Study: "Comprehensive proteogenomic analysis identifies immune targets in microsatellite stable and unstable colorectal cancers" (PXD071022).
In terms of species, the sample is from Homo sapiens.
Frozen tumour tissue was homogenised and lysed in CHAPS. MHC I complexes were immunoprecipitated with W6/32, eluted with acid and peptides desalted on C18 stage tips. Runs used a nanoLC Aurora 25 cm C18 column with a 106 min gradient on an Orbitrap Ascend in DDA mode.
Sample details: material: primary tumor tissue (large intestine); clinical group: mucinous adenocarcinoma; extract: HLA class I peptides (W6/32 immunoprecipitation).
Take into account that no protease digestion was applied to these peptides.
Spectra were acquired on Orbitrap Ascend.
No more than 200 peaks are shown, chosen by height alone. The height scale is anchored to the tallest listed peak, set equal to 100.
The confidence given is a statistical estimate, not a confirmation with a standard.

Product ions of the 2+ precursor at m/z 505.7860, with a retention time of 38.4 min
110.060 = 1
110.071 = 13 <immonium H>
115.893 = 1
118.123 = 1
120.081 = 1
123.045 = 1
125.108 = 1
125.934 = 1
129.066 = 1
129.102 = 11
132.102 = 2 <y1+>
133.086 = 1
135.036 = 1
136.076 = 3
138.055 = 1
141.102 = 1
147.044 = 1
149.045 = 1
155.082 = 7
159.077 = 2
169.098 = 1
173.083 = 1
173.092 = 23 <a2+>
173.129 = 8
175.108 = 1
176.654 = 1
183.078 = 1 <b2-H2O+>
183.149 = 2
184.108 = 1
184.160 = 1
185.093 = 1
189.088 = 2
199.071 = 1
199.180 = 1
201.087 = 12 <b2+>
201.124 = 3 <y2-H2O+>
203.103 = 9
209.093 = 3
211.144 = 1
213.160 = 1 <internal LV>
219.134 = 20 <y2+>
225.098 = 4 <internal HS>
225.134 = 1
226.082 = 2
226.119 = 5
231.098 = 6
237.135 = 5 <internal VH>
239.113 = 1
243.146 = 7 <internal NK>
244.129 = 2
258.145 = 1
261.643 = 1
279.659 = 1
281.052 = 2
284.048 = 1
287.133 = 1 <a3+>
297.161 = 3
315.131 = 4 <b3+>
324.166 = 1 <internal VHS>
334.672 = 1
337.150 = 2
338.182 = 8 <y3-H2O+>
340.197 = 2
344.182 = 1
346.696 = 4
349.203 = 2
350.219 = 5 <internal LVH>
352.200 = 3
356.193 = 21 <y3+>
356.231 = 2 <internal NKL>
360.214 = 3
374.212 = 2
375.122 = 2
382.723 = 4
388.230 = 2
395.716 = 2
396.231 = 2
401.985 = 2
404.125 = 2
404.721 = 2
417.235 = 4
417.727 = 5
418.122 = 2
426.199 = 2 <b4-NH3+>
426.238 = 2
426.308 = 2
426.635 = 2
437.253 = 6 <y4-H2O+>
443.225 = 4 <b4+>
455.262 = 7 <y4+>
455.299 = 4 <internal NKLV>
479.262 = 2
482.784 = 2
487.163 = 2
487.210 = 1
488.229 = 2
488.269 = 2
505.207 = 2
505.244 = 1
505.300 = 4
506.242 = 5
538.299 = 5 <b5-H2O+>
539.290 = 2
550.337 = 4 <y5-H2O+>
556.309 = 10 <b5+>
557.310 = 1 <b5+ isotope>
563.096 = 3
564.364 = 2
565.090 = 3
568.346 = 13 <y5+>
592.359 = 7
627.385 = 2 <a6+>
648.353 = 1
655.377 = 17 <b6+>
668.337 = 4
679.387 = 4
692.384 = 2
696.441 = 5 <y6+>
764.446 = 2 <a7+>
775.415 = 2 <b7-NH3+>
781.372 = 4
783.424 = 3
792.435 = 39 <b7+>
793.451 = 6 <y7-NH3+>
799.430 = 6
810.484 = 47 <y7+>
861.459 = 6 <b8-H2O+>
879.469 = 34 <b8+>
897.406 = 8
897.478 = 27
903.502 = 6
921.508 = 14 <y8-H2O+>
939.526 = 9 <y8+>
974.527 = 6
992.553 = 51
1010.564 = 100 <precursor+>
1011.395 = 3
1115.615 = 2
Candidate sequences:
* AENKLVHSI - 99%
PTMs: none | Explained intensity: 59% | Protein match: Selenoprotein N (SELENON, Q9NZV5) | Organism: Homo sapiens | Observed mass: 1009.557 Da | Residues whose order the peaks leave open: none